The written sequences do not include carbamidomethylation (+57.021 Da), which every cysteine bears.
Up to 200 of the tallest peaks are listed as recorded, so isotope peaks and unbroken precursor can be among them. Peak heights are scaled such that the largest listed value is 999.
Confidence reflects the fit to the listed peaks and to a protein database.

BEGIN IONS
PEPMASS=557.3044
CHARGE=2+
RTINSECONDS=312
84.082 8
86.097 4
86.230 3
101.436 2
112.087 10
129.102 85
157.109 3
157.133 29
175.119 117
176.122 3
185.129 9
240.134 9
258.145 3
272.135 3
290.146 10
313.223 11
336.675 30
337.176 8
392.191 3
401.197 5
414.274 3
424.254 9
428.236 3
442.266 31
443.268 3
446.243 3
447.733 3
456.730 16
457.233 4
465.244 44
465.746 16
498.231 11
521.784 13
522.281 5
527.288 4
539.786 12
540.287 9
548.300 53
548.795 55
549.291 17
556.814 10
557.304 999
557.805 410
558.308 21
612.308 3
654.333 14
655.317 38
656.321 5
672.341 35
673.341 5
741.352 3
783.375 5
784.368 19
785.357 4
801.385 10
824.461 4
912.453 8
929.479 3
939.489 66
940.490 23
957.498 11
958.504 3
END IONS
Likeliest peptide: ALKEPERDR (confidence 99%)
Mods: none | Elemental formula: C46H80N16O16 | Monoisotopic mass: 1112.5938 Da | Backbone bonds with an ion: 7 of 8 | Stretches of unproven order: P5-E6
Identified fragments: 84.082 [K-NH3 immonium], 86.097 [L/I immonium], 112.087 [R-NH3 immonium], 157.109 [y1-H2O+], 157.133 [a2+], 175.119 [y1+], 176.122 [y1+ isotope], 185.129 [b2+], 240.134 [internal KE-H2O], 258.145 [internal KE], 272.135 [y2-H2O+], 290.146 [y2+], 313.223 [b3+], 336.675 [y5++], 337.176 [y5++ isotope], 392.191 [y6-H2O++], 401.197 [y6++], 414.274 [a4+], 424.254 [b4-H2O+], 428.236 [y3-H2O+], 442.266 [b4+], 443.268 [b4+ isotope], 446.243 [y3+], 456.730 [y7-NH3++], 457.233 [y7-NH3++ isotope], 465.244 [y7++], 465.746 [y7++ isotope], 498.231 [internal PERD], 521.784 [y8++], 522.281 [y8++ isotope], 548.300 [prec-H2O++], 548.795 [prec-NH3++], 557.304 [prec++], 557.805 [prec++ isotope], 558.308 [prec++ 2nd isotope], 654.333 [y5-H2O+], 655.317 [y5-NH3+], 656.321 [y5-NH3+ isotope], 672.341 [y5+], 673.341 [y5+ isotope], 783.375 [y6-H2O+], 801.385 [y6+], 824.461 [b7+], 912.453 [y7-NH3+], 929.479 [y7+], 939.489 [b8+], 940.490 [b8+ isotope]

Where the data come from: The peptides result from digestion with trypsin. What were the spectra measured on? Q Exactive HF.